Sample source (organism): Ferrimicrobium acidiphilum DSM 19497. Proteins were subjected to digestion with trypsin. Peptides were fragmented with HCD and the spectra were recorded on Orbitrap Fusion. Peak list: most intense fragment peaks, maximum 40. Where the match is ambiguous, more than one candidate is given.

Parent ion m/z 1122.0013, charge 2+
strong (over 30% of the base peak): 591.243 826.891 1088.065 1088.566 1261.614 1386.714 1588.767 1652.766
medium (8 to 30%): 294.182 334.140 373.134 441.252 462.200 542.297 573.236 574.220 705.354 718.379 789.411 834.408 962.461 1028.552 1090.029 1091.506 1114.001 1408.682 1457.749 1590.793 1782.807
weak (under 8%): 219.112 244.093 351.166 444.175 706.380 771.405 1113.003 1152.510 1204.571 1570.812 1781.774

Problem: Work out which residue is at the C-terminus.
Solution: K (lysine).

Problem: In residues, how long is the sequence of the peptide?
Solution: The peptide is 18 residues long.

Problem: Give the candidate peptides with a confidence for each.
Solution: FADQEPM(+15.99)FGIEQEYTFFK, 99%

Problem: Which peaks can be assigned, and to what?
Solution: y2 294.182 | y3 441.252 | y4 542.297 | y5 705.354 | y6 834.408 | y7 962.461 | y8 1091.506 | y9 1204.571 | y10 1261.614 | y11 1408.682 | y13 1652.766 | y13²⁺ 826.891 | b2 219.112 | b3 334.140 | b4 462.200 | b5 591.243 | b10 1152.510 | y13-CH4SO 1588.767 | b5-H2O 573.236 | b5-NH3 574.220 | prec-H2O²⁺ 1113.003 | DQ internal 244.093 | DQE internal 373.134 | ADQE internal 444.175

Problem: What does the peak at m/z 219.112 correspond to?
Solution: That peak, m/z 219.112, is b2: the first 2 residues (FA), charge 1+.

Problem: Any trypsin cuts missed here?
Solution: No, none.

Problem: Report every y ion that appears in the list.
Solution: y2, y3, y4, y5, y6, y7, y8, y9, y10, y11 and y13.

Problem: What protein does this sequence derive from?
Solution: Glutamine synthetase (glnII, A0A0D8FUH5), residues 99 to 116.